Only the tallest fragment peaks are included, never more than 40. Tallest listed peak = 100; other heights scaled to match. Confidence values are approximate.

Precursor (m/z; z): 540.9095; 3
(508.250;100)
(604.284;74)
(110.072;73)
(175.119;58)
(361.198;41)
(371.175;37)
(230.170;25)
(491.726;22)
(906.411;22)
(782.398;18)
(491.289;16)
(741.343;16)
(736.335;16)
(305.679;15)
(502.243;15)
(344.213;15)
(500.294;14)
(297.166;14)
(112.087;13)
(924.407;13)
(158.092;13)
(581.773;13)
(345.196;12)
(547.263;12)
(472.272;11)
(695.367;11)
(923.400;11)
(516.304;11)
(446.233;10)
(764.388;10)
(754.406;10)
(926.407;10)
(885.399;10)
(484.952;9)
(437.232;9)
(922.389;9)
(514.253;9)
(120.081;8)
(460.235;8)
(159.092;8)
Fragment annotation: 110.072 immonium H, 112.087 immonium R-NH3, 158.092 y1-NH3+, 159.092 immonium W, 175.119 y1+, 230.170 intact tag, 344.213 b1+, 361.198 y2+, 371.175 y6++, 460.235 b7-H3PO4++, 472.272 b2+, 491.726 y9++, 508.250 precursor-H3PO4+++, 547.263 y4+, 581.773 b10-H3PO4++, 604.284 y5+, 695.367 b5-H3PO4+, 741.343 y6+, 782.398 b6-H3PO4+, 885.399 y8+
Proposed sequence: [TMT6plex]-NQS[Phospho]PGSHGGEWR
Assignment confidence: 0.99
Runners-up: none in contention
Mods: a TMT 6/10/11-plex tag on the N-terminus and phosphorylation on S3; Error: +1.4 ppm; Backbone bonds with an ion: 9 of 11

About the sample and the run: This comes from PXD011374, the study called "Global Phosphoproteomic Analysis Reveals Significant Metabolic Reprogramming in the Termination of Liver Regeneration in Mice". The sample is from Mus musculus. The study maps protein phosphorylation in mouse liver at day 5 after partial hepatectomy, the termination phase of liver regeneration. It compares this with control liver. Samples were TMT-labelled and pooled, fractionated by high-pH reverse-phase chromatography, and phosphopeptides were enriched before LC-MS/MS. Liver lysed in 8 M urea, reduced, alkylated and trypsin-digested. Peptides TMT-labelled and pooled, fractionated by high-pH reverse-phase HPLC into 12 fractions, IMAC phosphopeptide enrichment, then LC-MS/MS on a Q Exactive Plus. Conditions of this sample: material: liver; extract: phosphopeptides (IMAC enrichment). Cleavage enzyme: trypsin. Instrument and fragmentation method: Q Exactive Plus, HCD.